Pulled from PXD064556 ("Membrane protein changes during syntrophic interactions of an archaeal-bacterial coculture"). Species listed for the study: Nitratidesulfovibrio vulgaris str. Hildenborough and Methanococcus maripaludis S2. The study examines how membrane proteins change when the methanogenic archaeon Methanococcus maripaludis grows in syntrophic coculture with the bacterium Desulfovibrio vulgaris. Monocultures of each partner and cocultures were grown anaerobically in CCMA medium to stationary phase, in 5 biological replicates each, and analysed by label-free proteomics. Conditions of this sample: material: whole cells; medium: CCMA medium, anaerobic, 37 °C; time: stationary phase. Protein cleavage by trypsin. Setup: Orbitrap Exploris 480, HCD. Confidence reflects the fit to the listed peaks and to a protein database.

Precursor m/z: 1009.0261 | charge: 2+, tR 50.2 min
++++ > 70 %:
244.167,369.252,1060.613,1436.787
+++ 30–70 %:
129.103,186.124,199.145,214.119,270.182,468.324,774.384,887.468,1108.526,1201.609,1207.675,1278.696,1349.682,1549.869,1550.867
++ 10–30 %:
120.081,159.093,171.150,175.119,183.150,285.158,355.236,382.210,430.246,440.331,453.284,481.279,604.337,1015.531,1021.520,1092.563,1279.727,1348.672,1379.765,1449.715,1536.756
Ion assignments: 244.167: y2 +PK, 430.246: y3 +W, 774.384: y7, 887.468: y8 +L, 1015.531: y9 +Q, 1201.609: y10 +W, 1348.672: y11 +F, 1449.715: y12 +T, 1536.756: y13 +S, 214.119: b3 +VGG, 481.279: b6 +GPL, 129.103: a2, 186.124: a3, 453.284: a6, 120.081: immonium F, 159.093: immonium W, 1349.682: y11+i
Ranked matches:
* VGGGPLSTFWQLSGEAWPK, probable
Elemental formula: C95H137N23O26
Calculated mass: 2016.0105 Da
Mass error: +13.4 ppm
Bond coverage: 10 of 18
Observed mass: 2016.038 Da
Another precursor seems to contribute: VVIGVLGTAFPFIVTGTTPK (2+, m/z 1009.10): 199.145: b2, 369.252: b4, 468.324: b5, 604.337: y6, 1060.613: y10, 1207.675: y11, 1379.765: y13, 1436.787: y14, 1549.869: y15